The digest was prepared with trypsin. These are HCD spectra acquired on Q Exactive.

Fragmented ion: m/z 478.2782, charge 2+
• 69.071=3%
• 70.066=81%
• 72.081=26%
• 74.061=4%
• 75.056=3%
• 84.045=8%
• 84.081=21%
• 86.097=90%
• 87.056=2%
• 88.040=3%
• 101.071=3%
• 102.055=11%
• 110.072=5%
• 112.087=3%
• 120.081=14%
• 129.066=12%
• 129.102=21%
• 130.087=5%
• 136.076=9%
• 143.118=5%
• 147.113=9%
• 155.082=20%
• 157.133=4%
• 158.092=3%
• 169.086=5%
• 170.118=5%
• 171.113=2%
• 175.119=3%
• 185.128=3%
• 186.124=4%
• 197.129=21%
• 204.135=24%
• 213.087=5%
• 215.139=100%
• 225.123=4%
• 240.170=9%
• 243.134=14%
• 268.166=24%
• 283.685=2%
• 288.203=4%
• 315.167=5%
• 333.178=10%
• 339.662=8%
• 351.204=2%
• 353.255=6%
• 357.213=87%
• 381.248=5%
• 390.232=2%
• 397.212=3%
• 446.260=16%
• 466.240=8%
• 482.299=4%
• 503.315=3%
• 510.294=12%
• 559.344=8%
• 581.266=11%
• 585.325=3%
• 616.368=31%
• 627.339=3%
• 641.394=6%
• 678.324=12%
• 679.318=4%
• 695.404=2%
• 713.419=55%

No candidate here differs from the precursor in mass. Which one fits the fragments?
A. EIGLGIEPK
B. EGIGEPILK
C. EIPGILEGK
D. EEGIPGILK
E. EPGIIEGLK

C: EIPGILEGK. b and y ion matches: 4 for A, 1 for B, 11 for C, 1 for D and 5 for E.

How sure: confident
Assigned peaks: immonium P = 70.07; immonium E-H2O = 84.05; immonium K-NH3 = 84.08; immonium L/I = 86.10; a1 = 102.06; y1-H2O = 129.10; y1-NH3 = 130.09; int(GI-CO) = 143.12; y1 = 147.11; int(PG) = 155.08; int(GI) = 171.11; y2-H2O = 186.12; y2 = 204.14; a2 = 215.14; b2-H2O = 225.12; b2 = 243.13; int(IPG) = 268.17; y3-H2O = 315.17; y3 = 333.18; y7 2+ = 357.21; int(IPGI) = 381.25; b4 = 397.21; y4 = 446.26; a5 = 482.30; b5 = 510.29; y5 = 559.34; y6 = 616.37; y7-H2O = 695.40; y7 = 713.42